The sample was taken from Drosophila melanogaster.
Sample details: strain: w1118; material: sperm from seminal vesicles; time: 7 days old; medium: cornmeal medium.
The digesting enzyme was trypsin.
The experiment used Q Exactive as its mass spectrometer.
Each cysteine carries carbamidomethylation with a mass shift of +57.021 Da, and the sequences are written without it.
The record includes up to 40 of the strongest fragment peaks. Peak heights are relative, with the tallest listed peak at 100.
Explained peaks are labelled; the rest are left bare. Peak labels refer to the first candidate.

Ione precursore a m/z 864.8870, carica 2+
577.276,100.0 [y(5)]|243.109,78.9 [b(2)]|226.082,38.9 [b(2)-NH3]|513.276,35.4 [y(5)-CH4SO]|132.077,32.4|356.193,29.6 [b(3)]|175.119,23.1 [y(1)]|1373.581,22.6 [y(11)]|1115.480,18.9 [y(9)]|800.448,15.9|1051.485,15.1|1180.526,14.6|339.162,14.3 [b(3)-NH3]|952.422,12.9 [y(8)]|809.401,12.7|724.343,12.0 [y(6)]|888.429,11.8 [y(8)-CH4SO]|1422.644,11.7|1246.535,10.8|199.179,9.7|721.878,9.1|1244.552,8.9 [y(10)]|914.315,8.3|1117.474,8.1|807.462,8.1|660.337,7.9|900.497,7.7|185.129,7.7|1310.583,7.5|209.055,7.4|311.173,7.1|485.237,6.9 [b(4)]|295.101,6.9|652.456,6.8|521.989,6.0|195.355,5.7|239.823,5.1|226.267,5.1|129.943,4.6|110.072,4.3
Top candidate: NQLEEYNNFPGM(ox)TR
Match probability: 0.99
Mods: oxidation on M12 | Formula: C73H109N21O26S | Share of listed intensity explained: 63% | Observed mass: 1727.759 Da | Order taken from the database: N1-Q2, P10-T13